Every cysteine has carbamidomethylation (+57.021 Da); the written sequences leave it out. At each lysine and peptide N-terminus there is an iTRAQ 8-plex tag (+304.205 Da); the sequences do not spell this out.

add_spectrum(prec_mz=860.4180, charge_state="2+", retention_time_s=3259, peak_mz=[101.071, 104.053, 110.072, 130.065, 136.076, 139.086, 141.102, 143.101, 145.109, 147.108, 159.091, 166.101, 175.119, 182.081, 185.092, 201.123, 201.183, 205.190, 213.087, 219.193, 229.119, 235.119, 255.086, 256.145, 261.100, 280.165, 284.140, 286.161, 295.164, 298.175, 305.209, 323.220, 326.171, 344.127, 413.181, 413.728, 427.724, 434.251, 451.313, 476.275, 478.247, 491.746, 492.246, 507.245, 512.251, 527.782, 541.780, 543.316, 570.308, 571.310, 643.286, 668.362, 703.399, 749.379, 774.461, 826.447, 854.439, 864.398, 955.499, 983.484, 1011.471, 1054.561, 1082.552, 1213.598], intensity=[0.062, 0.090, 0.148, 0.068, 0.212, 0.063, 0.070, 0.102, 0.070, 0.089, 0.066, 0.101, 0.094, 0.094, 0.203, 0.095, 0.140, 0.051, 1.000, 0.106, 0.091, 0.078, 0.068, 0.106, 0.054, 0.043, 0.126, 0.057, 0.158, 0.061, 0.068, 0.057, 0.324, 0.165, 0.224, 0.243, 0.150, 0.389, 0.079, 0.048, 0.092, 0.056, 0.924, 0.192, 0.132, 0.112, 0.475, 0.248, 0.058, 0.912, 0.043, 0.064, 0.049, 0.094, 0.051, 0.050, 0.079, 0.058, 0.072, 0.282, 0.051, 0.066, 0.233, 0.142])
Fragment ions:
- 104.053: imm M
- 110.072: imm H
- 136.076: imm Y
- 159.091: imm W
- 182.081: y1
- 185.092: int. PD-28
- 201.123: int. EV-28
- 213.087: int. PD
- 229.119: int. EV
- 235.119: int. HP
- 256.145: int. PW-28
- 284.140: int. PW
- 295.164: y2
- 305.209: whole tag
- 326.171: int. PDL
- 344.127: int. MPD
- 413.181: int. PWE
- 434.251: b1
- 492.246: b5^2+
- 507.245: y4
- 512.251: int. PWEV
- 541.780: b6^2+
- 543.316: a2
- 571.310: b2
- 643.286: int. PWEVM
- 668.362: b3
- 826.447: a4
- 854.439: b4
- 983.484: b5
- 1054.561: a6
- 1082.552: b6
- 1213.598: b7
Shortlist: {"EHPWEVMPDLY": 0.99}
Calculated mass: 1718.8281 Da; Precursor mass error: -3.9 ppm; Share of listed intensity explained: 74%; Cleavages seen: 9 of 10; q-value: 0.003; Protein match: Small ribosomal subunit protein uS2 (LAMR1, R4L845); Residues: 192-202; Protein's organism: Ctenopharyngodon idella; Observed mass: 1718.821 Da; Specificity: one end was not made by the enzyme; Residues whose order the peaks leave open: P8-D9

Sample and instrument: Sample from Ctenopharyngodon idella. Proteolytic enzyme: trypsin. The peptides were measured on Q Exactive.